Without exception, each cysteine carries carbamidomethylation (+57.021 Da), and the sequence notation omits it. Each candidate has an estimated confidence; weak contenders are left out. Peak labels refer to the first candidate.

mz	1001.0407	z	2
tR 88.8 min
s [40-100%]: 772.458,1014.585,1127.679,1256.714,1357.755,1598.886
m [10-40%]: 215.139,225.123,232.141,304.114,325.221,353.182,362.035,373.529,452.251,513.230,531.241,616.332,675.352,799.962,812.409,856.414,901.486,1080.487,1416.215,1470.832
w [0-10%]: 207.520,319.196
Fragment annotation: [(319.196, "y3"), (772.458, "y7"), (901.486, "y8"), (1014.585, "y9"), (1127.679, "y10"), (1256.714, "y11"), (1357.755, "y12"), (1470.832, "y13"), (1598.886, "y15"), (799.962, "y15^2"), (304.114, "b3"), (531.241, "b6"), (513.230, "b6-H2O"), (856.414, "b9-H2O"), (215.139, "int(IT)"), (325.221, "int(PVK)")]
Candidate sequences:
1) SDTVGAITEILEPVKETAK (99%)
Chemical formula: C87H149N21O32 | Matched intensity: 76% | Backbone bonds with an ion: 10 of 18 | Precursor neutral mass: 2000.067 Da | Order taken from the database: S1-T3, G5-A6, P13-E16, T17-K19

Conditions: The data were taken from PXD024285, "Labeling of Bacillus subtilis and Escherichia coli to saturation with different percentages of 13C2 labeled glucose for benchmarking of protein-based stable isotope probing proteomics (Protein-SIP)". Organisms in this study: Escherichia coli and Bacillus subtilis subsp. subtilis 6051-HGW. Sample conditions: strain: ATCC 6051; material: cells; medium: Bacillus minimal medium with glucose; treatment: glucose-2-13C labeling; dose: 0% 13C2 glucose (natural abundance). Digestion was done with trypsin. Spectra were recorded on Q Exactive Plus using HCD fragmentation.